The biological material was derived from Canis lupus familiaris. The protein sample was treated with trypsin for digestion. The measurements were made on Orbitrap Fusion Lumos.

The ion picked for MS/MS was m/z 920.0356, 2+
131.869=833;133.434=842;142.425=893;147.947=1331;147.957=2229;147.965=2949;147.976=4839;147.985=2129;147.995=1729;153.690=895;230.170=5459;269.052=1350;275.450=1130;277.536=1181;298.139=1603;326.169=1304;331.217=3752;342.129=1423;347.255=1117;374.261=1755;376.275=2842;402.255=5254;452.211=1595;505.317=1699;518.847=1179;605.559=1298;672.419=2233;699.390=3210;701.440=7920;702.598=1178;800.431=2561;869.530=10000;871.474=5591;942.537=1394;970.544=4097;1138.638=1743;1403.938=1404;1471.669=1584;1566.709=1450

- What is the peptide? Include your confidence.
  * [TMT6plex]-TAPAETAVPAPVEK[TMT6plex] | 99%

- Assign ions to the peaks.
  intact tag (230.170), int(PAE) (298.139), int(PVE) (326.169), b(1) (331.217), a(2) (374.261), y(1) (376.275), b(2) (402.255), y(2) (505.317), b(5) (699.390), y(4) (701.440), b(6) (800.431), y(6) (869.530), b(7) (871.474), b(8) (970.544), b(10) (1138.638)

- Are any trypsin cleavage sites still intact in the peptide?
  None were missed.

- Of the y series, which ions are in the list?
  y1, y2, y4 and y6.